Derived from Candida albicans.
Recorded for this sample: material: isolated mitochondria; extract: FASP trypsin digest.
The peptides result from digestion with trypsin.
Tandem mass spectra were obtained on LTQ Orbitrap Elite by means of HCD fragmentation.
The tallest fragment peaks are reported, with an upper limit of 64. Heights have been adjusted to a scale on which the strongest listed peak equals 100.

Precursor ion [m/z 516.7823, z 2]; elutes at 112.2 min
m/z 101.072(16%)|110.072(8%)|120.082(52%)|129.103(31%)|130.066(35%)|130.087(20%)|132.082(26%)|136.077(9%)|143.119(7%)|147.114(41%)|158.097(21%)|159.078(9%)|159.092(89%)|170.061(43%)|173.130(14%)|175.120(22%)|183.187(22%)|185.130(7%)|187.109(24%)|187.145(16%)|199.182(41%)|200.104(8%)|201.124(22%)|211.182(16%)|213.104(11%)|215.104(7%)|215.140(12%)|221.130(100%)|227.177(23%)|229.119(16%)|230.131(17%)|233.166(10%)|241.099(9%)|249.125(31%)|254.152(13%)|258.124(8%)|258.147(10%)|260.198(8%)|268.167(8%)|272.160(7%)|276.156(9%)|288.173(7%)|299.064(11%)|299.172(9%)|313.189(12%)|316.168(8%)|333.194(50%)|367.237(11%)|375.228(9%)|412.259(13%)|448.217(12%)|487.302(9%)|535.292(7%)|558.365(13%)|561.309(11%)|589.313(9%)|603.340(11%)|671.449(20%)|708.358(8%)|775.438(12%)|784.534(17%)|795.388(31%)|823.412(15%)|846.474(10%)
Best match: WATIIDWK
Estimated confidence: high, 99%
Modifications: none; Calculated monoisotopic mass: 1031.5440 Da; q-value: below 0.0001; From protein: Initiation-specific alpha-1,6-mannosyltransferase (OCH1, Q5A4E3); Residues: 319-326; Order not fixed by the main ion series: T3-I4
Matched peaks:
m/z 101.072(16%) unknown|110.072(8%) unknown|120.082(52%) unknown|129.103(31%) y1-H2O|130.066(35%) unknown|130.087(20%) y1-NH3|132.082(26%) unknown|136.077(9%) unknown|143.119(7%) unknown|147.114(41%) y1|158.097(21%) unknown|159.078(9%) unknown|159.092(89%) imm(W)|170.061(43%) unknown|173.130(14%) unknown|175.120(22%) unknown|183.187(22%) unknown|185.130(7%) unknown|187.109(24%) unknown|187.145(16%) unknown|199.182(41%) unknown|200.104(8%) unknown|201.124(22%) unknown|211.182(16%) unknown|213.104(11%) unknown|215.104(7%) unknown|215.140(12%) unknown|221.130(100%) unknown|227.177(23%) unknown|229.119(16%) unknown|230.131(17%) a2|233.166(10%) unknown|241.099(9%) unknown|249.125(31%) unknown|254.152(13%) unknown|258.124(8%) b2|258.147(10%) unknown|260.198(8%) unknown|268.167(8%) unknown|272.160(7%) unknown|276.156(9%) unknown|288.173(7%) unknown|299.064(11%) unknown|299.172(9%) unknown|313.189(12%) unknown|316.168(8%) y2-NH3|333.194(50%) y2|367.237(11%) unknown|375.228(9%) unknown|412.259(13%) unknown|448.217(12%) y3|487.302(9%) unknown|535.292(7%) unknown|558.365(13%) unknown|561.309(11%) y4|589.313(9%) unknown|603.340(11%) unknown|671.449(20%) unknown|708.358(8%) unknown|775.438(12%) y6|784.534(17%) unknown|795.388(31%) unknown|823.412(15%) unknown|846.474(10%) y7